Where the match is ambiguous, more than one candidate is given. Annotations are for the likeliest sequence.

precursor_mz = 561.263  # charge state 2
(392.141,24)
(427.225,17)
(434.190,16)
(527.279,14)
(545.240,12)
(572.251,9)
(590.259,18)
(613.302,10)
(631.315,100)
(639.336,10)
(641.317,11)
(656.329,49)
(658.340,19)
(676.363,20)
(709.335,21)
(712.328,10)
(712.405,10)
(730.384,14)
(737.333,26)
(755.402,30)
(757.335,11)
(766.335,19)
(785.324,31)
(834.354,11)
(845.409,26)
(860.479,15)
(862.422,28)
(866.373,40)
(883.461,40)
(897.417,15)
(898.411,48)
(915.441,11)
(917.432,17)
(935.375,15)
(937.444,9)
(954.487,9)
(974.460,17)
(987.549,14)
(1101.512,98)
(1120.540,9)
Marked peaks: 631.315 y5+, 730.384 y6+, 845.409 y7+, 974.460 y8+, 392.141 b3+, 917.432 b8+, 613.302 y5-H2O+, 427.225 internal PNKS
Possible sequences:
1) FEDVPNKSW (near certain, 99%)
Mods: none; Formula: C52H72N12O16; Calculated mass: 1120.5189 Da; Intensity explained: 24%; Source protein: Histone-lysine N-methyltransferase SETD2 (SETD2, Q9BYW2); Observed mass: 1120.511 Da; Residues the ladder does not order: P5-S8

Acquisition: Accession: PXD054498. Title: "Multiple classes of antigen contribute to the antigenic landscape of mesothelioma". organism=Homo sapiens. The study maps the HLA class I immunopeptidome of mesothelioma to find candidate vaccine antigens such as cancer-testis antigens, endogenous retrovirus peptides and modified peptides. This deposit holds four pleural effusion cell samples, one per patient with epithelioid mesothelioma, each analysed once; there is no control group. Experimental condition: material: pleural effusion cells; clinical group: epithelioid malignant pleural mesothelioma; extract: HLA class I peptides (W6/32 immunoprecipitation). The spectra come from peptides that were not subjected to protease digestion. These spectra were measured on Bruker Daltonics timsTOF series.